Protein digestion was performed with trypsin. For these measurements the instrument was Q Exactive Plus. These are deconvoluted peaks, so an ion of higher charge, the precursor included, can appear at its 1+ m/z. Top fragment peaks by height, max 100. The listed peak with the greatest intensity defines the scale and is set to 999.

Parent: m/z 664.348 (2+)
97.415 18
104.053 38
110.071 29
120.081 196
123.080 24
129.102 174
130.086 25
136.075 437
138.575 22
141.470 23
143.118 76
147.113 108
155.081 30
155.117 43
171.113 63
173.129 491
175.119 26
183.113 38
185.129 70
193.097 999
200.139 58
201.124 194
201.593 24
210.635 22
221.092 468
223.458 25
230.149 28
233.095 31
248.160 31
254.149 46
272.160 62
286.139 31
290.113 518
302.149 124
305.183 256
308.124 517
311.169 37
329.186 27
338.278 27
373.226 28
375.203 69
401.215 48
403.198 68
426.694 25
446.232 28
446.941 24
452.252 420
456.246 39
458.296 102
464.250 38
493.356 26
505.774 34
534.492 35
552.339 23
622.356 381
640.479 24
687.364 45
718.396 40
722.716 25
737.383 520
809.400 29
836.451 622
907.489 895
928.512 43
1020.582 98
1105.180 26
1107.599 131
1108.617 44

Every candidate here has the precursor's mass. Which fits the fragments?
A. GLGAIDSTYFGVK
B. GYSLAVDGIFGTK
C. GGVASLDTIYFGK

B
Counting the matched b and y ions gives 3 for A, 12 for B and 1 for C.

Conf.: firm, 99%
Identified fragments:
* 147.113 = y1+
* 248.160 = y2+
* 305.183 = y3+
* 452.252 = y4+
* 622.356 = y6+
* 737.383 = y7+
* 836.451 = y8+
* 907.489 = y9+
* 1020.582 = y10+
* 1107.599 = y11+
* 221.092 = b2+
* 308.124 = b3+
* 129.102 = y1-H2O+
* 130.086 = y1-NH3+
* 230.149 = y2-H2O+
* 290.113 = b3-H2O+
* 403.198 = b4-H2O+
* 193.097 = a2+
* 143.118 = int AV-CO
* 171.113 = int AV
* 173.129 = int SL-CO
* 183.113 = int SL-H2O
* 185.129 = int LA
* 201.124 = int SL
* 254.149 = int SLA-H2O
* 272.160 = int SLA
* 286.139 = int AVD
* 375.203 = int GIFG
* 120.081 = imm. F
* 136.075 = imm. Y